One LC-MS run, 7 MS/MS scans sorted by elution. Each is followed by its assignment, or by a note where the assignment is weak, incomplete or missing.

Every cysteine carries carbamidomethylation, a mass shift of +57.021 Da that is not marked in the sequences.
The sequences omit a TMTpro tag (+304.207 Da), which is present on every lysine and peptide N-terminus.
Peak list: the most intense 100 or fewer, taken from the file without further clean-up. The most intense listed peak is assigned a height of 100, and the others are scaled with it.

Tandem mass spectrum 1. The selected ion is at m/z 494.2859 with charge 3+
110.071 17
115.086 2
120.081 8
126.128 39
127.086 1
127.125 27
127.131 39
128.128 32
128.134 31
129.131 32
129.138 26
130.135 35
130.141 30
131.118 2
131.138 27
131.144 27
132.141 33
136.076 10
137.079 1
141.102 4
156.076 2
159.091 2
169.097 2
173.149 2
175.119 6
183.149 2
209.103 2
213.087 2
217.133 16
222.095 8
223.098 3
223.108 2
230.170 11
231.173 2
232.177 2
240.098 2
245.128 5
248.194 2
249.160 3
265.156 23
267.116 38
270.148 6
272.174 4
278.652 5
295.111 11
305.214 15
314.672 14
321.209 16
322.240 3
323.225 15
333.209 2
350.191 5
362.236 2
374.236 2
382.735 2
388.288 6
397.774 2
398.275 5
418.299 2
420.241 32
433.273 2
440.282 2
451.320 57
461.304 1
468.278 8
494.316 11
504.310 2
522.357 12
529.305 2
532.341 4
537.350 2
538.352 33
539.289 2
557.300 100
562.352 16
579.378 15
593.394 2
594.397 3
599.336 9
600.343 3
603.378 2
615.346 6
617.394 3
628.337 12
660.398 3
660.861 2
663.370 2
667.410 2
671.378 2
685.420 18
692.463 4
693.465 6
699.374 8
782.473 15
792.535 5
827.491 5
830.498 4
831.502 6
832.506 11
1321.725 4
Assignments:
y1	451.32
y2	538.35
y3	685.42
y4	782.47
b1	420.24
b2	557.30
b3	628.34
b3++	314.67
b4	699.37
b4++	350.19
y3-H2O	667.41
y4-H2O++	382.74
b2-H2O	539.29
b2-H2O++	270.15
a2	529.31
a4	671.38
internal AP-CO	141.10
internal AP	169.10
internal HA	209.10
internal PF-CO	217.13
internal PF	245.13
immonium H	110.07
immonium F	120.08
tag ion	305.21
reporter ion	126.13
reporter ion	127.13
reporter ion	127.13
reporter ion	128.13
reporter ion	128.13
reporter ion	129.13
reporter ion	129.14
reporter ion	130.14
reporter ion	130.14
reporter ion	131.14
reporter ion	131.14
reporter ion	132.14
What it could be: {"N[Deamidated]HAAPFSK": 0.99}

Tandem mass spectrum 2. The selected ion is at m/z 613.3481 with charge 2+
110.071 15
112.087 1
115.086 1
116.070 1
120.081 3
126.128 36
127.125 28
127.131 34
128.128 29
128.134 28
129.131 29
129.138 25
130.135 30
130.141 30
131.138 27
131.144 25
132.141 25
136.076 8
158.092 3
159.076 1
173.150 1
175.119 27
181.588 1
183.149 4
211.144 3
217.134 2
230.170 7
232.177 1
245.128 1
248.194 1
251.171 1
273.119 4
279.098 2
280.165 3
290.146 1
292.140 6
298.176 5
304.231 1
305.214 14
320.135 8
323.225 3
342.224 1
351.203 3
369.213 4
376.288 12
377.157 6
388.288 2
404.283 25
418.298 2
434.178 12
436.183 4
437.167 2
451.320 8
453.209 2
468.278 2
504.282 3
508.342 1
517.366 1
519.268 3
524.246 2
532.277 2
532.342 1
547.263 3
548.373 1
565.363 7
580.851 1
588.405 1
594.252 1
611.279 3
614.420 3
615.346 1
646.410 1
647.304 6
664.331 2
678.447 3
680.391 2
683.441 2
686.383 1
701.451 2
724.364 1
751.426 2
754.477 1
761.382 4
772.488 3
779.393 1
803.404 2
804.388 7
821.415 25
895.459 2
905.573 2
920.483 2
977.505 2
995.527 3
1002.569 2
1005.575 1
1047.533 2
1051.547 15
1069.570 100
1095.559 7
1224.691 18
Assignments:
y1	175.12
y2	290.15
y3	453.21
y4	524.25
y5	611.28
y6	724.36
y7	821.42
b1	404.28
b4	701.45
b5	772.49
y1-NH3	158.09
y2-NH3	273.12
y3-NH3	436.18
y5-NH3	594.25
y7-H2O	803.40
y7-NH3	804.39
b4-H2O	683.44
b5-H2O	754.48
a1	376.29
precursor	1224.69
internal PLS-H2O	280.17
internal PLS	298.18
internal PLSA	369.21
internal SAYD	437.17
internal PLSAY	532.28
internal PLSAYD	647.30
immonium R-NH3	112.09
immonium Y	136.08
tag ion	305.21
reporter ion	126.13
reporter ion	127.13
reporter ion	127.13
reporter ion	128.13
reporter ion	128.13
reporter ion	129.13
reporter ion	129.14
reporter ion	130.14
reporter ion	130.14
reporter ion	131.14
reporter ion	131.14
reporter ion	132.14
What it could be: {"VPLSAYDR as its M+1 isotope": 0.99}

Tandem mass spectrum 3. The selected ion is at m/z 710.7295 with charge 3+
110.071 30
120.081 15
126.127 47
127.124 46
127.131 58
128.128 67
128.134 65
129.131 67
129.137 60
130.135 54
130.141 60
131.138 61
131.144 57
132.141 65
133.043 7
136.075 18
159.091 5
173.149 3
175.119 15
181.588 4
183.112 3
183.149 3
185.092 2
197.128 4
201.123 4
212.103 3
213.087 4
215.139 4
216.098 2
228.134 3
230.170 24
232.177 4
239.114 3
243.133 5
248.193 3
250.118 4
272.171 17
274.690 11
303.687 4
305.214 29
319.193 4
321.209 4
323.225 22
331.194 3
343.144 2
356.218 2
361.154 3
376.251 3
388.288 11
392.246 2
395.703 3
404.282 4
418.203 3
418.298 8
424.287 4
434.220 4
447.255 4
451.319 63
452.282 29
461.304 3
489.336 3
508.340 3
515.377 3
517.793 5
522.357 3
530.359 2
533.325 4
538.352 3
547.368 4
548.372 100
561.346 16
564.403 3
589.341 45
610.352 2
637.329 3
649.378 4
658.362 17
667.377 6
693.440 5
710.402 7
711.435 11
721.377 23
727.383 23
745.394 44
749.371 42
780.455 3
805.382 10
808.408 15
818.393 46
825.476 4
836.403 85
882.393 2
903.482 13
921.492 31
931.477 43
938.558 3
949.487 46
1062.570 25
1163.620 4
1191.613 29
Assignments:
y1	451.32
y2	548.37
y2++	274.69
y3++	356.22
y4	825.48
y5	938.56
b1	452.28
b2	589.34
b3	749.37
b4	836.40
b5	949.49
b6	1062.57
b7	1191.61
y2-H2O	530.36
b4-H2O	818.39
b5-H2O	931.48
a1	424.29
a2	561.35
a3	721.38
a4	808.41
a5	921.49
a7	1163.62
internal SL-H2O	183.11
internal SL	201.12
internal LE-CO	215.14
internal LN	228.13
internal LE	243.13
internal CSL-H2O	343.14
internal CSL	361.15
immonium H	110.07
immonium F	120.08
immonium C(cam)	133.04
immonium Y	136.08
tag ion	305.21
reporter ion	126.13
reporter ion	127.12
reporter ion	127.13
reporter ion	128.13
reporter ion	128.13
reporter ion	129.13
reporter ion	129.14
reporter ion	130.14
reporter ion	130.14
reporter ion	131.14
reporter ion	131.14
reporter ion	132.14
What it could be: {"FHCSLLELNYPK as its M+1 isotope": 0.99}

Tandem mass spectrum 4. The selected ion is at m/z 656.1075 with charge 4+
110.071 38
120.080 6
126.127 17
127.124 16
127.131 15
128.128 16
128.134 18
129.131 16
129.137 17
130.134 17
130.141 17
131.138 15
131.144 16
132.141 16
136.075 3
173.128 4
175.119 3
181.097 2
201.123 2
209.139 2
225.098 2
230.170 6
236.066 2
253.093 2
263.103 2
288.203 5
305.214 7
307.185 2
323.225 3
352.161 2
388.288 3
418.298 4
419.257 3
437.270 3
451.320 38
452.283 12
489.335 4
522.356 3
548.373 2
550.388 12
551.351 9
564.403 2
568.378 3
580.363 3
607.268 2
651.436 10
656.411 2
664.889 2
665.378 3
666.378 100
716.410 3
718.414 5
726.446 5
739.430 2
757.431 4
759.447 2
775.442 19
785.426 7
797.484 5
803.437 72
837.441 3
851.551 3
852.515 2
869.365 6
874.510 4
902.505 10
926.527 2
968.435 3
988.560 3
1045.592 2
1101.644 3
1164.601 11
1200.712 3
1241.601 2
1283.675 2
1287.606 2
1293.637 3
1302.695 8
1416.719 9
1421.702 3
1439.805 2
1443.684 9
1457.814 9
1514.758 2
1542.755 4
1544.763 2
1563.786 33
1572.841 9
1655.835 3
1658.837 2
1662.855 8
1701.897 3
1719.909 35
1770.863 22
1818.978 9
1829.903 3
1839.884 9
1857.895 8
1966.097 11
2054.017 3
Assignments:
y1	451.32
y2	550.39
y3	651.44
y5	851.55
y6	988.56
y7	1101.64
y8	1200.71
y9++	664.89
y10	1457.81
y11	1572.84
y12	1719.91
y13	1818.98
b1	452.28
b2	551.35
b3	666.38
b4	803.44
b5	902.51
b7	1164.60
b8	1293.64
b9	1421.70
b12	1770.86
b13	1857.90
y10-H2O	1439.81
y12-H2O	1701.90
b4-H2O	785.43
b13-H2O	1839.88
b15-H2O	2054.02
a4	775.44
a5	874.51
a13	1829.90
internal SL-CO	173.13
internal SL	201.12
internal DH-CO	225.10
internal DH	253.09
internal FD	263.10
internal VDH	352.16
immonium H	110.07
immonium F	120.08
tag ion	305.21
reporter ion	126.13
reporter ion	127.12
reporter ion	127.13
reporter ion	128.13
reporter ion	128.13
reporter ion	129.13
reporter ion	129.14
reporter ion	130.13
reporter ion	130.14
reporter ion	131.14
reporter ion	131.14
reporter ion	132.14
What it could be: {"FVDHVFDEQVIDSLTVK plus a sodium ion in place of a proton (+21.982 Da), site not determined": 0.90}

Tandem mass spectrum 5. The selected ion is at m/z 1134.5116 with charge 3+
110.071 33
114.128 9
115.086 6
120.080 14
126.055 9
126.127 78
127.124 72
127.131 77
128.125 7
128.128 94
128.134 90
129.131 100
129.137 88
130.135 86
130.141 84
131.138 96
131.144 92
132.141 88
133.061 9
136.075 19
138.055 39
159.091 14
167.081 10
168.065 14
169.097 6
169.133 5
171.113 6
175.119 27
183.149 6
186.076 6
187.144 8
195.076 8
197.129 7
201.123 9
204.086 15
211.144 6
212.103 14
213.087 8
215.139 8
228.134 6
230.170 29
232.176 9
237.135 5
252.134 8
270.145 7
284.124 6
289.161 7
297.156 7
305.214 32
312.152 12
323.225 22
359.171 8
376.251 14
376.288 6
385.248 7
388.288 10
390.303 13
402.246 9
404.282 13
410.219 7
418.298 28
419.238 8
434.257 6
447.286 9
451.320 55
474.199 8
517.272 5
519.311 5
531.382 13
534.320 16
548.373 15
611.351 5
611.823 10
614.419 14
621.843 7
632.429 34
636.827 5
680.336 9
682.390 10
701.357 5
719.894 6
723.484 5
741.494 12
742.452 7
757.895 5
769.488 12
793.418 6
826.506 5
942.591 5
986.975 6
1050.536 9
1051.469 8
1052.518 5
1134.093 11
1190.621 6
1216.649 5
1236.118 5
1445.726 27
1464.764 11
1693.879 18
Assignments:
y1	175.12
y2	289.16
y3	402.25
y4	517.27
y5	680.34
y6	793.42
y8	1050.54
b1	376.25
b2	447.29
b3	534.32
immonium Y	136.08
immonium W	159.09
tag ion	305.21
reporter ion	126.13
reporter ion	127.12
reporter ion	127.13
reporter ion	128.13
reporter ion	128.13
reporter ion	128.13
reporter ion	129.13
reporter ion	129.14
reporter ion	130.14
reporter ion	130.14
reporter ion	131.14
reporter ion	131.14
reporter ion	132.14
What it could be: {"AASPSEMTCPPGWEWEDDAWIYDINR as its M+1 isotope": 0.90}

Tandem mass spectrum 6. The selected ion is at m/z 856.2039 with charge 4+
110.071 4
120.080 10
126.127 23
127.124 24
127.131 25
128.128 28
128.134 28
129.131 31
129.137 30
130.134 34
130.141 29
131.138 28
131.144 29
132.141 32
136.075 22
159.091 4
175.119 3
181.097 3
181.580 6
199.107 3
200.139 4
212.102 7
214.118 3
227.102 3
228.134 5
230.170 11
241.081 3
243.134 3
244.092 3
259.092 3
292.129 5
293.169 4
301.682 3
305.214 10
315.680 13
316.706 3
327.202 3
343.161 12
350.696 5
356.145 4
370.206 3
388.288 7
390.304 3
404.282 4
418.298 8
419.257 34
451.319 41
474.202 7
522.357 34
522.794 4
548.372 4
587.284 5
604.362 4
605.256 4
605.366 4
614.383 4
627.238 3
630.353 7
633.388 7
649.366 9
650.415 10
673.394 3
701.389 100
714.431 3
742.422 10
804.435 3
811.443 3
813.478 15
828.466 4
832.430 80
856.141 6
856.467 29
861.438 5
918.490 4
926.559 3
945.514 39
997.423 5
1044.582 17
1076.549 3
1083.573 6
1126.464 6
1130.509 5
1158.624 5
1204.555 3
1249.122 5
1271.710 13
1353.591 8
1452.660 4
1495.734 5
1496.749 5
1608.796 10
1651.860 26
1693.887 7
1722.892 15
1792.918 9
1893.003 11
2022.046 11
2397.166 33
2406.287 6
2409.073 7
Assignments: -
What it could be: no reliable match

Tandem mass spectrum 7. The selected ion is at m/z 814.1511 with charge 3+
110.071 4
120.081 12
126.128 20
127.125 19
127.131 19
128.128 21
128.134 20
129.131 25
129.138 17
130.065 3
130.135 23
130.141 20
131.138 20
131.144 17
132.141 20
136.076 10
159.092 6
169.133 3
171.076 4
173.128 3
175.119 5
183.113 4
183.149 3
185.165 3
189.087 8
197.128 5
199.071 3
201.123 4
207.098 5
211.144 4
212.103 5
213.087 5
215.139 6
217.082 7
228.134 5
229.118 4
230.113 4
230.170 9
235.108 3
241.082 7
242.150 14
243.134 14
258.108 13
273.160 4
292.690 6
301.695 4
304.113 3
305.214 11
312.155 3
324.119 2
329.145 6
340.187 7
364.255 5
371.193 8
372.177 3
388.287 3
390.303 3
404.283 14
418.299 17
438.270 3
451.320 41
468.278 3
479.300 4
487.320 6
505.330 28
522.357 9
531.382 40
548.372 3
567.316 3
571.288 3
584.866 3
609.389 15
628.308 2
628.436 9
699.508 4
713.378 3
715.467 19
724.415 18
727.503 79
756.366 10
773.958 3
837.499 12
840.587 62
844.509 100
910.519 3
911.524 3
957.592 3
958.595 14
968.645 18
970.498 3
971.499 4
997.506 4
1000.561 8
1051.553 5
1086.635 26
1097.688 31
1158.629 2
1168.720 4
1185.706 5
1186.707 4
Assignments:
y1	451.32
y2	522.36
y3	609.39
y4	724.42
y5	837.50
y6	1000.56
y8	1158.63
b1	418.30
b2	531.38
b3	628.44
b4	727.50
b5	840.59
b6	968.65
b7	1097.69
b8	1168.72
y2-NH3	505.33
a1	390.30
a4	699.51
internal PV-CO	169.13
internal LS-CO	173.13
internal LS-H2O	183.11
internal LP-CO	183.15
internal PV	197.13
internal LS	201.12
internal LP	211.14
internal LD	229.12
internal QE-CO	230.11
internal AY	235.11
internal LQ	242.15
internal QE	258.11
internal QEA	329.15
internal LQE	371.19
internal PVLQ	438.27
internal PVLQE	567.32
immonium Y	136.08
tag ion	305.21
reporter ion	126.13
reporter ion	127.13
reporter ion	127.13
reporter ion	128.13
reporter ion	128.13
reporter ion	129.13
reporter ion	129.14
reporter ion	130.14
reporter ion	130.14
reporter ion	131.14
reporter ion	131.14
reporter ion	132.14
What it could be: {"LLPVLQEALSAYLDSAK as its M+1 isotope": 0.99}

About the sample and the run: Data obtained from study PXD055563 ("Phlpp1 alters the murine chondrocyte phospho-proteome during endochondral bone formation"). Source organism: Mus musculus. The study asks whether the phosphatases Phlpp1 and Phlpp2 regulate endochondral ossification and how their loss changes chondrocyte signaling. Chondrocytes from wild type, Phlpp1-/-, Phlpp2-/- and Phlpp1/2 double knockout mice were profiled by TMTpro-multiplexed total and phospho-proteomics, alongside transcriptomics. Sample details: material: chondrocytes; extract: total protein (unenriched); fraction: 06. Protease: trypsin. For these measurements the instrument was Orbitrap Fusion Lumos.